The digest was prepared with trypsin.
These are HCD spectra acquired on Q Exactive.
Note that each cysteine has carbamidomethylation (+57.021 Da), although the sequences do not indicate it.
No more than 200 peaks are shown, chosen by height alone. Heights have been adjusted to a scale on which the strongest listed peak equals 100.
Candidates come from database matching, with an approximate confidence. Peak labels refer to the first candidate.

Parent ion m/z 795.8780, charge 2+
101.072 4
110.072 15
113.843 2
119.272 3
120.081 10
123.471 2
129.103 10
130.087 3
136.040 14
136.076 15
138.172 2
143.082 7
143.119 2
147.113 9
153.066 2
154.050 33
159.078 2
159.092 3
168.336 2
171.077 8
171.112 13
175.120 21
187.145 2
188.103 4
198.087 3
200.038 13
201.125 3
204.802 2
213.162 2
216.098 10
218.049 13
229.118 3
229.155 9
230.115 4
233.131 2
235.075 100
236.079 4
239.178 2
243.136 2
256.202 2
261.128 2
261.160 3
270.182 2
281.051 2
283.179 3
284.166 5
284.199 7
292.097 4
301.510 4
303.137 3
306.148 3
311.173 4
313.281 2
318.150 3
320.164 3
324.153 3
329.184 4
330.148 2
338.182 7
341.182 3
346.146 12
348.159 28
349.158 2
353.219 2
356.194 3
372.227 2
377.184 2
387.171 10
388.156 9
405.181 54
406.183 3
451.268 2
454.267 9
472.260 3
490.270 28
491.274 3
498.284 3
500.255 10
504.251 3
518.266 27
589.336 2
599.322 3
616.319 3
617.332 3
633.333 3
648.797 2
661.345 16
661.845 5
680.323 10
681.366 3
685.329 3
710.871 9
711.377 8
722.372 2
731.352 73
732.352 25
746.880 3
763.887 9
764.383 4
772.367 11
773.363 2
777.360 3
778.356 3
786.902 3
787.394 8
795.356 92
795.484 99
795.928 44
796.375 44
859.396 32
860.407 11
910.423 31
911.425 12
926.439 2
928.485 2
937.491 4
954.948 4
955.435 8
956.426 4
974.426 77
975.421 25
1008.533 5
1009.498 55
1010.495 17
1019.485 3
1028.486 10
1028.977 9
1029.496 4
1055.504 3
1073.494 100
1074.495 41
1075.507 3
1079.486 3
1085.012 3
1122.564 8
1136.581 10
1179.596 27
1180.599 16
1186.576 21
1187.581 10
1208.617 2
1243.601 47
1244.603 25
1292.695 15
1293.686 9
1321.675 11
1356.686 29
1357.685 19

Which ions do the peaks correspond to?
y9 1073.494 | b2 235.075 | y8 974.426 | y9-CH4SO 1009.498 | b4 405.181 | y11 1243.601 | y9 iso1 1074.495 | y7 859.396 | y8-CH4SO 910.423 | y12 1356.686 | b3 348.159 | a5 490.270 | y11-CH4SO 1179.596 | b5 518.266 | y11 iso1 1244.603 | y8 iso1 975.421 | y10 1186.576 | y1 175.120 | y12 iso1 1357.685 | y9-CH4SO iso1 1010.495 | y11-CH4SO iso1 1180.599 | imm. Y 136.076 | int(LG) 171.112 | y8-CH4SO iso1 911.425 | y7 iso1 860.407 | y6 772.367 | b4-H2O 387.171 | b5-H2O 500.255 | y10 iso1 1187.581 | b5-CH4SO 454.267 | b2-CH4SO 171.077 | y2 338.182 | int(LGI) 284.199 | b2 iso1 236.079 | y5 685.329 | b6 617.332 | b4 iso1 406.183 | b4-CH4SO 341.182 | y9 iso2 1075.507 | a3 320.164 | int(M[Oxidation]LG) 318.150 | a5 iso1 491.274 | b6-H2O 599.322 | a4 377.184 | b3-H2O 330.148 | a6 589.336 | int(M[Oxidation]L-CO) 233.131 | int(M[Oxidation]L) 261.128 | int(LG-CO) 143.119 | y3 451.268 | int(GIV) 270.182

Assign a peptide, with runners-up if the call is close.
SM[Oxidation]LGIVDSSSM[Oxidation]LYR
Posterior probability: 0.99

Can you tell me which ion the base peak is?
For m/z 1073.494, the assignment is y9: the last 9 residues (VDSSSMLYR), charge 1+.

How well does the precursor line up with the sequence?
Since the calculated m/z is 795.8787, the error works out to -0.9 ppm.

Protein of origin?
Tetratricopeptide repeat protein 38 (LOC426193, A0A8V0ZRA6, Gallus gallus), residues 285 to 298.

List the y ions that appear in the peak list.
y1, y2, y3, y5, y6, y7, y8, y9, y10, y11 and y12.